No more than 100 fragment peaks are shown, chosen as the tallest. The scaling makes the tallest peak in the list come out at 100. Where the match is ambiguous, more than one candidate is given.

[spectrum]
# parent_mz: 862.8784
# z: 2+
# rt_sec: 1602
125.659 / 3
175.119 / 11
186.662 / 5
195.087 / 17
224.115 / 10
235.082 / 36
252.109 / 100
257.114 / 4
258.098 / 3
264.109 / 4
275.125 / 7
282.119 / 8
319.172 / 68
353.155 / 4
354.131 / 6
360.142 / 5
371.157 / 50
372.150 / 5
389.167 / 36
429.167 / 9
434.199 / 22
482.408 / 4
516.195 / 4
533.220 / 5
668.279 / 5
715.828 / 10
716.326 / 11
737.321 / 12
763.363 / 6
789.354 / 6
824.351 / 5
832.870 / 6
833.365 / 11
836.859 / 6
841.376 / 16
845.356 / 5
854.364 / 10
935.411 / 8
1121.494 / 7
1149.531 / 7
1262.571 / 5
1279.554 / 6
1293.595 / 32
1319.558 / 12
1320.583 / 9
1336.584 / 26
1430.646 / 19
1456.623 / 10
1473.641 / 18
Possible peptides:
* NHHGSAWEQSR(cit)DGSR | 80%
* NHHGSAWEQ(deam)SRDGSR | 15%
Positional isomers that this scan does not fully resolve.
Protein: Filaggrin (FLG, P20930); Measured neutral mass: 1723.742 Da
Annotated peaks, assuming the first:
175.119  y1
319.172  y3
434.199  y4
935.411  y8
1121.494  y9
1279.554  y11
1336.584  y12
1473.641  y13
737.321  y13++
252.109  b2
389.167  b3
533.220  b5
789.354  y7-NH3
1319.558  y12-NH3
1456.623  y13-NH3
235.082  b2-NH3
371.157  b3-H2O
429.167  b4-NH3
516.195  b5-NH3
224.115  a2
854.364  precursor-NH3++
195.087  HG internal
264.109  HGS-H2O internal
275.125  HH internal
282.119  HGS internal
353.155  HGSA internal

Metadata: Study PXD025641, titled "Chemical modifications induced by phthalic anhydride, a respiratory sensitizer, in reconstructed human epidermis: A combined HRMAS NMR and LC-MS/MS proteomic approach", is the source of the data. Sample from Homo sapiens. Sample conditions: material: reconstructed human epidermis; treatment: phthalic anhydride (13C). Enzyme: trypsin. For these measurements the instrument was Q Exactive HF.